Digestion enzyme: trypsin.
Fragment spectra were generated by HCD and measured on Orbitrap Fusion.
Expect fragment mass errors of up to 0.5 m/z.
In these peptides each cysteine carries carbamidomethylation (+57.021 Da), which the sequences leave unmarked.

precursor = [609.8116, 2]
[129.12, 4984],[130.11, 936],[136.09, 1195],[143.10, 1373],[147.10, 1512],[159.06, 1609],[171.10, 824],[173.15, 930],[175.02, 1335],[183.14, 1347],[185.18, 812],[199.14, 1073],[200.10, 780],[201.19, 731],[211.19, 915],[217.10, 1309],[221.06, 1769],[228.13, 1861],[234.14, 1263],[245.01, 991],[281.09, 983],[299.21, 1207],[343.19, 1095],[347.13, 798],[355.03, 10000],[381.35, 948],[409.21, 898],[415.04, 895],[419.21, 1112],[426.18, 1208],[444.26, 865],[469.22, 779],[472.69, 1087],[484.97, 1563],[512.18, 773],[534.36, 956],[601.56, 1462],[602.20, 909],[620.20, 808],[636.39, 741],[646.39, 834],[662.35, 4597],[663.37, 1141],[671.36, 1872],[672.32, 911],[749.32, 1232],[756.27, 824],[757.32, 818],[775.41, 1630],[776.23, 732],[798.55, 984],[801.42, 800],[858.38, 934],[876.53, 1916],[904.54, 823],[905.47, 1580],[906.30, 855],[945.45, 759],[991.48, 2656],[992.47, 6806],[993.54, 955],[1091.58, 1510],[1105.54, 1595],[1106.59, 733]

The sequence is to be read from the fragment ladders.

The neutral mass is 1217.609 Da for the 2+ precursor at m/z 609.8116.

y-ion series, C-terminus onward, starting at 19.018 (water plus a proton):
y1 175.02: +156.00 = R
y3 419.21: +244.19 = a gap that could be D + E, or F + P, or L/I + M, or M(+15.99) + P
y4 534.36: +115.15 = D
y? 662.35: +127.99 = a gap that could be K/Q, or A + G
y? 775.41: +113.06 = L/I
y? 876.53: +101.12 = T
y? 991.48: +114.95 = D
y? 1105.54: +114.06 = N
MH+ minus the last y ion: 113.08 = L/I

The b ladder begins at 1.007 (a proton) and is read from the N-terminus:
b2 228.13: +227.12 = a gap that could be A + R, or K/Q + V, or L/I + N
b3 343.19: +115.06 = D
b4 444.26: +101.07 = T

The steps fix LNDTL<gap 127.99>D<gap 244.19>R, where a mass stands for residues that they leave open. L stands for leucine or isoleucine, which have the same mass.

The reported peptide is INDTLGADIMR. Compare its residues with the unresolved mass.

127.99 Da is GA, whose residues add up to 128.059.
244.19 Da is IM, whose residues add up to 244.125.
Total: 1217.607 Da calculated, 1217.609 Da from the precursor.

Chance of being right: 0.99
Identified fragments: 175.02 [y(1)]; 419.21 [y(3)]; 534.36 [y(4)]; 662.35 [y(6)]; 775.41 [y(7)]; 876.53 [y(8)]; 991.48 [y(9)]; 1105.54 [y(10)]; 228.13 [b(2)]; 343.19 [b(3)]; 444.26 [b(4)]; 211.19 [b(2)-NH3]; 426.18 [b(4)-H2O]; 663.37 [y(6) isotope]; 776.23 [y(7) isotope]; 1106.59 [y(10) isotope]